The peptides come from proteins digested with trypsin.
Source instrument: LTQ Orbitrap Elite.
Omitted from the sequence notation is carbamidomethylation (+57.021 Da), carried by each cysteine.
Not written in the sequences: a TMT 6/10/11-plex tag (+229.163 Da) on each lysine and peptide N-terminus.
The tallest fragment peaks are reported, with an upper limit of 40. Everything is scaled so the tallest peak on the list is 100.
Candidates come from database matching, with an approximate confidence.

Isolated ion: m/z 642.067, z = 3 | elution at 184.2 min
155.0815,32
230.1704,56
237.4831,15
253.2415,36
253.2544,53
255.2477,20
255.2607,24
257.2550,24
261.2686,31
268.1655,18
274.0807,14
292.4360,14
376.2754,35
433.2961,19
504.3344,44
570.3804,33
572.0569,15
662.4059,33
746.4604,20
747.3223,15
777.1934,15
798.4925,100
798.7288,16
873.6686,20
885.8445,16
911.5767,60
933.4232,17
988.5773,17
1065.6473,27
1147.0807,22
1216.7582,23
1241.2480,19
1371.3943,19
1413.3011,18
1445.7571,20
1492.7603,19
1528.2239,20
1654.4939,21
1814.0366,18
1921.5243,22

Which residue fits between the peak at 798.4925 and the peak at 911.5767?
The interval measures 113.0842 and matches leucine or isoleucine (L/I), residue mass 113.0841.

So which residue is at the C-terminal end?
K = lysine.

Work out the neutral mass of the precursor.
That works out to 1923.179 Da: (m/z − 1.00728) × 3.

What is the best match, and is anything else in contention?
1) VQLLDLPGIIEGAK (very strong)

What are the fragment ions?
798.49 b_5, 911.58 b_6, 230.17 whole tag, 504.33 y_3, 376.28 y_1, 570.38 b_3, 1065.65 b_8, 746.46 y_5, 268.17 internal-LPG

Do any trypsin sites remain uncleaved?
Zero.

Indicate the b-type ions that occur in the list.
b3, b5, b6 and b8.

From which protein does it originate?
Developmentally-regulated GTP-binding protein 1 (MGAL_10B072161, A0A8B6FI54), residues 111 to 124.